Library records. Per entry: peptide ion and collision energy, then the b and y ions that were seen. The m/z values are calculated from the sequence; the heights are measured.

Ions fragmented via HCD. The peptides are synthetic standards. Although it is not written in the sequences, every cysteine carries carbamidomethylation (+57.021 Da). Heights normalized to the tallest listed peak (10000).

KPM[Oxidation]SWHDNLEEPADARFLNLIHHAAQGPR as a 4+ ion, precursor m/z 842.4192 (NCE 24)
• 175.1190=1947 y1+
• 368.6961=7847 y7++
• 437.2256=10000 y8++
• 506.7189=2327 b8++
• 528.2889=4338 y5+
• 563.2609=2761 b9++
• 567.6534=8003 y15+++
• 599.3260=7124 y6+
• 627.7822=2505 b10++
• 662.0256=6494 y18+++
• 692.3035=8843 b11++
• 705.0399=3228 y19+++
• 736.3849=8657 y7+
• 823.7631=7397 y22+++
• 850.9764=2922 y15++
• 873.4438=6187 y8+
• 898.3876=3059 b7+
• 907.7917=3594 y24+++
• 923.4503=4265 b23+++
• 1057.0562=3125 y19++
• 1121.5774=2539 y20++
• 1247.6128=3943 b21++
• 1383.5997=3103 b11+

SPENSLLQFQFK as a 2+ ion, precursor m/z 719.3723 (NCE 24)
• 147.1128=1993 y1+
• 185.0921=3474 b2+
• 294.1812=4421 y2+
• 314.1347=3677 b3+
• 422.2398=2817 y3+
• 428.1776=3518 b4+
• 505.7871=59 y8++
• 515.2096=2900 b5+
• 562.8086=71 y9++
• 569.3082=7490 y4+
• 627.3299=937 y10++
• 628.2937=2812 b6+
• 675.8563=8804 y11++
• 697.3668=8911 y5+
• 741.3777=2496 b7+
• 810.4509=10000 y6+
• 869.4363=2179 b8+
• 923.5349=4700 y7+
• 1010.5670=4521 y8+
• 1016.5048=834 b9+
• 1124.6099=4954 y9+
• 1144.5634=1198 b10+
• 1253.6525=2717 y10+
• 1291.6317=623 b11+

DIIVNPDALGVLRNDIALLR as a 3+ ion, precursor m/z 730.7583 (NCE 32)
• 175.1190=634 y1+
• 229.1183=3455 b2+
• 342.2024=2644 b3+
• 441.2708=595 b4+
• 472.3242=123 y4+
• 542.3353=111 y9++
• 555.3137=314 b5+
• 585.4083=1029 y5+
• 620.3802=602 y11++
• 676.9222=399 y12++
• 712.4408=2842 y13++
• 769.9543=505 y14++
• 818.4807=10000 y15++
• 875.5021=8687 y16++
• 925.0363=5557 y17++
• 981.5784=1949 y18++

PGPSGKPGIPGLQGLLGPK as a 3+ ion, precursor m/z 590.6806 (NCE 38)
• 147.1128=1003 y1+
• 155.0815=10000 b2+
• 244.1656=2708 y2+
• 252.1343=381 b3+
• 262.6450=245 b6++
• 301.1870=5757 y3+
• 311.1714=771 b7++
• 339.1663=958 b4+
• 339.6821=354 b8++
• 396.2242=2188 b9++
• 414.2711=3147 y4+
• 473.2613=231 b11++
• 490.3004=7363 y10++
• 524.2827=4326 b6+
• 584.3766=4507 y6+
• 621.3355=408 b7+
• 622.3433=376 b14++
• 623.8795=221 y13++
• 678.3569=1078 b8+
• 712.4352=3091 y7+
• 791.4410=3083 b9+
• 808.4802=266 y17++
• 825.5193=1747 y8+
• 836.9908=649 y18++
• 882.5407=5039 y9+
• 945.5153=194 b11+
• 979.5935=9502 y10+
• 1092.6776=192 y11+
• 1149.6990=383 y12+
• 1246.7518=3245 y13+

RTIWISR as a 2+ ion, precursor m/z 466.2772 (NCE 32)
• 175.1190=10000 y1+
• 258.1561=484 b2+
• 262.1510=1132 y2+
• 279.1634=853 b4++
• 281.1608=64 y4++
• 335.7054=151 b5++
• 337.7029=77 y5++
• 371.2401=1898 b3+
• 375.2350=1108 y3+
• 379.2214=325 b6++
• 557.3195=5435 b4+
• 561.3143=3535 y4+
• 670.4035=4248 b5+
• 674.3984=3477 y5+
• 757.4355=3921 b6+
• 775.4461=7114 y6+

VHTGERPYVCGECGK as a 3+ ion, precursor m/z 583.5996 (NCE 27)
• 147.1128=1771 y1+
• 204.1343=1813 y2+
• 237.1346=3357 b2+
• 338.1823=479 b3+
• 364.1649=702 y3+
• 550.2290=369 y5+
• 706.3083=2023 y12++
• 756.8322=10000 y13++
• 809.3281=318 y7+
• 825.3616=680 y14++

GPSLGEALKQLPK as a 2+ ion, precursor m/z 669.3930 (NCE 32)
• 147.1128=878 y1+
• 155.0815=2322 b2+
• 242.1135=5264 b3+
• 244.1656=10000 y2+
• 355.1976=799 b4+
• 357.2496=1225 y3+
• 399.2658=133 y7++
• 412.2191=214 b5+
• 463.7871=154 y8++
• 485.3082=1217 y4+
• 491.2718=152 b10++
• 492.2979=1002 y9++
• 541.2617=412 b6+
• 547.8138=105 b11++
• 548.8398=2083 y10++
• 592.3559=670 y11++
• 596.3402=219 b12++
• 612.2988=533 b7+
• 613.4032=1854 y5+
• 640.8823=1144 y12++
• 725.3828=773 b8+
• 726.4872=1338 y6+
• 797.5244=2434 y7+
• 926.5670=1539 y8+
• 981.5364=1320 b10+
• 983.5884=7158 y9+
• 1094.6205=3640 b11+
• 1096.6725=1295 y10+
• 1183.7045=1942 y11+

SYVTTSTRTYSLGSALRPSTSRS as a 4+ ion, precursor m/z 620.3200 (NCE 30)
• 106.0499=1417 y1+
• 251.1026=3027 b2+
• 350.1711=776 b3+
• 487.7725=1962 y9++
• 531.2885=1154 y10++
• 559.7993=1570 y11++
• 613.9939=1663 y17+++
• 616.3413=1089 y12++
• 634.3155=1062 y6+
• 643.0046=840 y18+++
• 659.8573=2908 y13++
• 676.6871=2277 y19+++
• 677.0165=2382 b19+++
• 710.3697=7881 y20+++
• 710.6990=10000 b20+++
• 741.3890=3020 y14++
• 743.3925=8047 y21+++
• 791.9128=1082 y15++
• 971.5051=511 b18++

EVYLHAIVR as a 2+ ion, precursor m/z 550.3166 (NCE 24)
• 175.1190=1168 y1+
• 229.1183=2534 b2+
• 274.1874=713 y2+
• 298.1874=2069 y5++
• 354.7294=1290 y6++
• 387.2714=1265 y3+
• 392.1816=3374 b3+
• 436.2610=10000 y7++
• 458.3085=3958 y4+
• 485.7953=1805 y8++
• 505.2657=809 b4+
• 595.3674=9023 y5+
• 642.3246=1242 b5+
• 708.4515=3706 y6+
• 713.3617=703 b6+
• 826.4457=475 b7+
• 871.5148=5249 y7+
• 925.5142=605 b8+

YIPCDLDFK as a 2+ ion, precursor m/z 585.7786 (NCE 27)
• 147.1128=377 y1+
• 277.1547=1434 b2+
• 294.1812=1917 y2+
• 399.1786=147 y6++
• 409.2082=110 y3+
• 447.7049=10000 y7++
• 504.2469=121 y8++
• 522.2922=253 y4+
• 637.3192=333 y5+
• 797.3498=488 y6+
• 877.3760=54 b7+
• 894.4026=8066 y7+
• 1007.4866=19 y8+